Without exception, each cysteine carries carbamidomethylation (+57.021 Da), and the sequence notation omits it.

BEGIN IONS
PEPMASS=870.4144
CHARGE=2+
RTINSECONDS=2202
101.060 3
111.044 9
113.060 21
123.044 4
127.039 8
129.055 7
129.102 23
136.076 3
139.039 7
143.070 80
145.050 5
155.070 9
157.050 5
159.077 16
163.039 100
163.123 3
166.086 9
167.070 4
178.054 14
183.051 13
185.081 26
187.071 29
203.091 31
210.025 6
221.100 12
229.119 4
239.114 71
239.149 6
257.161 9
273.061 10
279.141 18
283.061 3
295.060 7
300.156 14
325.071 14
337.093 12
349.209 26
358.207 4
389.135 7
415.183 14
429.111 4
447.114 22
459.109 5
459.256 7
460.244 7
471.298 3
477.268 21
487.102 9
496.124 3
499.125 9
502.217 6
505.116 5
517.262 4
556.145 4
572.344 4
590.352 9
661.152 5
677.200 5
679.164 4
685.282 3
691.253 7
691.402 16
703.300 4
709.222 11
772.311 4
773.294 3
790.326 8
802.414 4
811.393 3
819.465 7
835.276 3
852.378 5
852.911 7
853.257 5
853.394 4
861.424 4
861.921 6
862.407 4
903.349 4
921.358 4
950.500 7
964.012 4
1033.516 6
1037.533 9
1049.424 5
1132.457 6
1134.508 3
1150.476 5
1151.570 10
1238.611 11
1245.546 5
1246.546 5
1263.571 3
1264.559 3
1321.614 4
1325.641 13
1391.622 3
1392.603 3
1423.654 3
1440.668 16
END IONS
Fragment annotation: 159.077: a2 | 187.071: b2 | 300.156: b3 | 349.209: y3 | 358.207: int QKT | 415.183: b4 | 459.256: y4-18 | 460.244: y4-17 | 477.268: y4 | 502.217: b5 | 572.344: y5-18 | 590.352: y5 | 685.282: b7-18 | 691.402: y6 | 703.300: b7 | 772.311: b8-18 | 773.294: b8-17 | 790.326: b8 | 819.465: y7 | 903.349: b9-18 | 921.358: b9 | 950.500: y8 | 1037.533: y9 | 1049.424: b10 | 1132.457: b11-18 | 1150.476: b11 | 1151.570: y10 | 1238.611: y11 | 1245.546: b12-18 | 1246.546: b12-18 13C | 1263.571: b12 | 1325.641: y12 | 1391.622: b13 | 1423.654: y13-17 | 1440.668: y13
Best match: DALDSSNSMQTIQKTT - firm
Mods: none | Calculated monoisotopic mass: 1738.8043 Da | Precursor error: +5.7 ppm | Share of listed intensity explained: 30% | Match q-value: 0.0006

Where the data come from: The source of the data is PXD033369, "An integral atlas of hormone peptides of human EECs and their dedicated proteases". Sample from Homo sapiens. The sample: genotype: CPE knockout. Protease digestion: not performed. Instrument: Orbitrap Exploris 480.